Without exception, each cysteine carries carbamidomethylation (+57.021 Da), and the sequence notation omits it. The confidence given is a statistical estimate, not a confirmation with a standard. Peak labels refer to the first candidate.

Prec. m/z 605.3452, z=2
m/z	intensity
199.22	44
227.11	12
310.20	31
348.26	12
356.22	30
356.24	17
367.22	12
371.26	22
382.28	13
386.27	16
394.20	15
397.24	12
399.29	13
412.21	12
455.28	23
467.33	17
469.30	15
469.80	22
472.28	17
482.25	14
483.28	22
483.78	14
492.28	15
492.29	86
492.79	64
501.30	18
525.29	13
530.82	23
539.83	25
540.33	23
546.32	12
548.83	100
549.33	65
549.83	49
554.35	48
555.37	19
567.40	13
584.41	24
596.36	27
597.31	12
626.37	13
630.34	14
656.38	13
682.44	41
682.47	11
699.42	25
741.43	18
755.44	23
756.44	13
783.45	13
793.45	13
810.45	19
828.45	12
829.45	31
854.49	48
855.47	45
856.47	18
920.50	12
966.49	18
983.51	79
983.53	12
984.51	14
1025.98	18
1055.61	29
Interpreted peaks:
a2 199.22
b2 227.11
y3 or b3 356.22
y4 455.28
y9++ 492.29
y10++ 548.83
y5 554.35
y5 iso1 555.37
p-H2O++ 596.36
b6 656.38
y6 682.44
b7 755.44
b7 iso1 756.44
y8 854.49
y9-NH3 966.49
y9 983.51
Candidates:
1) LIEDGKVVTVH	99%
Modified residues: none; Mass error: -0.5 ppm; Matched intensity: 39%; Protein match: Nuclear migration protein nudC (NUDC, Q9Y266); Organism: Homo sapiens; Cleavage: one end was not made by the enzyme; Residues whose order the peaks leave open: D4-G5, V8-H11

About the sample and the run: Organism(s): Homo sapiens. Enzyme used for proteolysis: chymotrypsin. Mass spectrometer used: timsTOF Pro 2. MS2 resolution: low (0.5 m/z tolerance).